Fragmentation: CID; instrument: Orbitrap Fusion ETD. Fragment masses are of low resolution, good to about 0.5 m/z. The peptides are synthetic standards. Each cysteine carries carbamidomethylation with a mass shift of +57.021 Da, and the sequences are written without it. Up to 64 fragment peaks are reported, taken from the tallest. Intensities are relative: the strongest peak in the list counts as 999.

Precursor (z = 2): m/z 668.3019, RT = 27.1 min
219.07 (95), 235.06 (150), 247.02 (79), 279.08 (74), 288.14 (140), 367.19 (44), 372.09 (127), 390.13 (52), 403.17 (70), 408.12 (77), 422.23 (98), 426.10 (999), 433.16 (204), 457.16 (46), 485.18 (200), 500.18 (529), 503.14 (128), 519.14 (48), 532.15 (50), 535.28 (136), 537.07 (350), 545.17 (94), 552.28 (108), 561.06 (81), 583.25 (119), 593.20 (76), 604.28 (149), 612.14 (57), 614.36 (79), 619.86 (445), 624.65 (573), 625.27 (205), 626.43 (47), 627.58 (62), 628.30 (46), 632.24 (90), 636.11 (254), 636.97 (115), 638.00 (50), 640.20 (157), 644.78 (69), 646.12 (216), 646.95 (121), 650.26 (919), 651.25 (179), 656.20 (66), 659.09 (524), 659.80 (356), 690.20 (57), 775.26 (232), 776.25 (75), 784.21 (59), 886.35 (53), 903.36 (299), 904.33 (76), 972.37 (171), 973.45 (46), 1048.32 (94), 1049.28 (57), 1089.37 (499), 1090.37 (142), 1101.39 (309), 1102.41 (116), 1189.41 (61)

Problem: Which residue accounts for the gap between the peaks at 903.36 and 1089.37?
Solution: The gap is 186.01, which matches tryptophan (W), residue mass 186.08.

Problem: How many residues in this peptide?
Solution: 10 residues.

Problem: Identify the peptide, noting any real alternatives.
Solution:
#1 M(ox)VWQENEDLR [99%]

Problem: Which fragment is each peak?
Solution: 659.09: precursor-H2O++, 1089.37: y8, 903.36: y7, 775.26: y6, 646.12: y5, 433.16: b3, 1090.37: y8 M+1, 288.14: y2, 646.95: y5 M+1, 219.07: a2, 545.17: y8++, 1048.32: b8, 561.06: b4, 247.02: b2, 904.33: y7 M+1, 403.17: y3, 690.20: b5, 1049.28: b8 M+1, 886.35: y7-NH3, 532.15: y4, 628.30: y5-H2O

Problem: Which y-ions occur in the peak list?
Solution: y2, y3, y4, y5, y6, y7 and y8.

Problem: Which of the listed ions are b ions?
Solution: b2, b3, b4, b5 and b8.